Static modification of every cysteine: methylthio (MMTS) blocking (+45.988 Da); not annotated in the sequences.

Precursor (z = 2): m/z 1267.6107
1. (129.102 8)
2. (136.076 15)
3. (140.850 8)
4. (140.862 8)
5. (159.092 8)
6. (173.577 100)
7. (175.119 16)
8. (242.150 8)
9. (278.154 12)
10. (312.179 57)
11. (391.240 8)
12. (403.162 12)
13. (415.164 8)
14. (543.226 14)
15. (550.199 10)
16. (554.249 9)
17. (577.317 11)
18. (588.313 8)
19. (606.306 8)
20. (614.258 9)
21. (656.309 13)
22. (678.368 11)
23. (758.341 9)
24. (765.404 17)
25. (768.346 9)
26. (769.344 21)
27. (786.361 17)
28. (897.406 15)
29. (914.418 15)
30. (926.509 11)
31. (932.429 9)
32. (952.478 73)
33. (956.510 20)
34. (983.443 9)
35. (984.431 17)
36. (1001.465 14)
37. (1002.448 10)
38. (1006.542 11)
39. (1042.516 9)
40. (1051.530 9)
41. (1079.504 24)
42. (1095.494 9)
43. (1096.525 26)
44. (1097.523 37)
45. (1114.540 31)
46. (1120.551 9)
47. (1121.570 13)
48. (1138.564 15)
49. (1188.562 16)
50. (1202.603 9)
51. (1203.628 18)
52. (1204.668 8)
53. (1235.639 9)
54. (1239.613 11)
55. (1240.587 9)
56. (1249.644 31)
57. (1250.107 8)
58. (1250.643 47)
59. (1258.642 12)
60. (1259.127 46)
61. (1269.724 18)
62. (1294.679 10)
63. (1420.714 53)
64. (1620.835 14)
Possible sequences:
1. QYQASAHQSIPAMDQLSTWLMK 99%
PTMs: none
Backbone bonds with an ion: 12 of 21
Measured neutral mass: 2533.207 Da
Residues whose order the peaks leave open: Q1-H7, A12-M13, Q15-L16, M21-K22
Marked peaks:
- y1-H2O, 129.102
- imm Y, 136.076
- imm W, 159.092
- y2, 278.154
- y3, 391.240
- b3-NH3, 403.162
- PAMDQ internal, 543.226
- y4, 577.317
- b11(2+), 606.306
- PAMDQL internal, 656.309
- y5, 678.368
- y6, 765.404
- b7-H2O, 768.346
- b7-NH3, 769.344
- b7, 786.361
- b8-NH3, 897.406
- b8, 914.418
- b9-H2O, 983.443
- b9-NH3, 984.431
- b9, 1001.465
- y8, 1006.542
- b10-H2O, 1096.525
- b10-NH3, 1097.523
- b10, 1114.540
- b20-NH3(2+), 1120.551
- y9, 1121.570
- parent-NH3(2+), 1259.127
- y12, 1420.714
- y14, 1620.835

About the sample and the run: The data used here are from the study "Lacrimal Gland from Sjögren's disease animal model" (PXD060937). The sample under study is from Mus musculus. Sample conditions: material: lacrimal gland; strain: NOR/LtJ (NOD-derived); health: Sjögren's disease model (dry eye); time: 38 weeks of age; extract: urea lysate, S-Trap tryptic digest. Digestion was done with trypsin. Setup: Orbitrap Fusion ETD, HCD.